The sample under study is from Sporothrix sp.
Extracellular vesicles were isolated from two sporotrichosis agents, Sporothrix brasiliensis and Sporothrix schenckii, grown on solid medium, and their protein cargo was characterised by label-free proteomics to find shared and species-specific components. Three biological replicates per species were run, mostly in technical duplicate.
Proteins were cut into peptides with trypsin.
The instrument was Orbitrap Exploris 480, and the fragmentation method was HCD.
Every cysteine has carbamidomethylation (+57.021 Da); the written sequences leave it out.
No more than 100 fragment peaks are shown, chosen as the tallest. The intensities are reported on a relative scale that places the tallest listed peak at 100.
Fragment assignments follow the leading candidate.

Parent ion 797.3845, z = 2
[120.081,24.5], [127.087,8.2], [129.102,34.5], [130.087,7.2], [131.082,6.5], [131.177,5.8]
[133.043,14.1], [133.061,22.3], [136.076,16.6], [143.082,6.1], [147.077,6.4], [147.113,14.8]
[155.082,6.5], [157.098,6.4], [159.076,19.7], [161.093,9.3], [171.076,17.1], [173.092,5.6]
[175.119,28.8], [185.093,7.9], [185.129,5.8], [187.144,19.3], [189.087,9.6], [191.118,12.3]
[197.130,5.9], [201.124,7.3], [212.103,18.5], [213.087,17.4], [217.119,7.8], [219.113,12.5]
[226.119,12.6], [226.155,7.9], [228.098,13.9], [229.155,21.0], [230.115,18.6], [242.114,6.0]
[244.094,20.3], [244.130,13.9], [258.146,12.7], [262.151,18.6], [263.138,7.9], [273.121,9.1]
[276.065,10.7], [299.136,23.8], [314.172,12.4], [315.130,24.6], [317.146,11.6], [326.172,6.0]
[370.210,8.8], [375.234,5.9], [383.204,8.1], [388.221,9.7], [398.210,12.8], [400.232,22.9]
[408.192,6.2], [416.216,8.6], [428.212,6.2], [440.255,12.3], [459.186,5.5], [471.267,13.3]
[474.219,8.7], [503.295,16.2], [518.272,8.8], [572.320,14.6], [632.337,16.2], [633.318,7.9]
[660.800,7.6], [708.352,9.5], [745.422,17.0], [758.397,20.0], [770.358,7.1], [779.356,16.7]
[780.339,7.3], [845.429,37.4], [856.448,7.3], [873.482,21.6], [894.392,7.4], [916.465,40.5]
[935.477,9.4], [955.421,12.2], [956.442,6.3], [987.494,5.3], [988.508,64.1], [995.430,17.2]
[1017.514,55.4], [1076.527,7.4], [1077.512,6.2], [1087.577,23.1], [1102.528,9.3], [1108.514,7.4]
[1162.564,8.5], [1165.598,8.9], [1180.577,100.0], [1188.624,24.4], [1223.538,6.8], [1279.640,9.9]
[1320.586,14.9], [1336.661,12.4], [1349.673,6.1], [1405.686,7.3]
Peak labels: {"133.043": "immonium C(cam)", "161.093": "a2", "171.076": "b2-H2O", "175.119": "y1", "189.087": "b2", "228.098": "b3-H2O", "262.151": "y2", "375.234": "y3", "503.295": "y4", "632.337": "y5", "745.422": "y6", "856.448": "y7-NH3", "873.482": "y7", "988.508": "y8", "1087.577": "y9", "1188.624": "y10", "1405.686": "y12"}
Suggested sequence: TSGCTVDQLEQISR
Conf.: 0.99
Modifications: only the fixed ones; Calculated monoisotopic mass: 1592.7464 Da; Precursor error: +5.0 ppm; Bonds covered: 11 of 13; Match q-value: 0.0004
Probably mixed in: NEAIMVNIGSTSTGAK, charge 2, m/z 796.90; its peaks: y1 147.113, b2 244.094, b3 315.130, b4 428.212, y8 708.352, y10 935.477, y12 1165.598